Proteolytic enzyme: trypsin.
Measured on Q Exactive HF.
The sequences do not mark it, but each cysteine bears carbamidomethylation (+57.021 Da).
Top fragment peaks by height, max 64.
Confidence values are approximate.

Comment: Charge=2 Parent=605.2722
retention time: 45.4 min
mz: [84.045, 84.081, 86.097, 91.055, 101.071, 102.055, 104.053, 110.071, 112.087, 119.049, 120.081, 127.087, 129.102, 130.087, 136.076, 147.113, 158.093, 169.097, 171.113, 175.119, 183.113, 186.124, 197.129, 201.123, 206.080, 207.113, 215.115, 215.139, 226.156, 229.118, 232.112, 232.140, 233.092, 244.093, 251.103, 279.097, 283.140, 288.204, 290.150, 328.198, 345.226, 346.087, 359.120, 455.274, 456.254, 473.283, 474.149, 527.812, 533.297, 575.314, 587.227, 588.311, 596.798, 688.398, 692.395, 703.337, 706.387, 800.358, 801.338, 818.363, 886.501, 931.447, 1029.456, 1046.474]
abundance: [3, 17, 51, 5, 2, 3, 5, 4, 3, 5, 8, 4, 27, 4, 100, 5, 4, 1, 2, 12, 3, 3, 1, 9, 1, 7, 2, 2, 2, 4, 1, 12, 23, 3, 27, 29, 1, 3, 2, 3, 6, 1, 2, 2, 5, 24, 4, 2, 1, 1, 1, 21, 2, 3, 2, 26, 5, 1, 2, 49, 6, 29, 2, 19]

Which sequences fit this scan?
YDIDDDQLGR [99%]

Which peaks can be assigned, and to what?
- 175.119: y1
- 232.140: y2
- 345.226: y3
- 473.283: y4
- 588.311: y5
- 703.337: y6
- 818.363: y7
- 931.447: y8
- 1046.474: y9
- 279.097: b2
- 158.093: y1-NH3
- 215.115: y2-NH3
- 328.198: y3-NH3
- 455.274: y4-H2O
- 456.254: y4-NH3
- 800.358: y7-H2O
- 801.338: y7-NH3
- 1029.456: y9-NH3
- 251.103: a2
- 171.113: internal LG
- 201.123: internal DI-CO
- 229.118: internal DI
- 244.093: internal DQ
- 346.087: internal DDD
- 359.120: internal DDQ
- 474.149: internal DDDQ
- 84.045: Q-NH3 immonium
- 86.097: L/I immonium
- 101.071: Q immonium
- 112.087: R-NH3 immonium
- 136.076: Y immonium

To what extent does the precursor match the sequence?
A theoretical m/z of 605.2727 puts the error at -0.9 ppm.

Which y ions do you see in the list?
y1, y2, y3, y4, y5, y6, y7, y8 and y9.

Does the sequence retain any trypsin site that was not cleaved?
The peptide contains none.

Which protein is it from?
Uncharacterized protein (DPMN_037633, A0A9D4MFQ2), residues 29 to 38 (not unique: other genes encoding it, 2).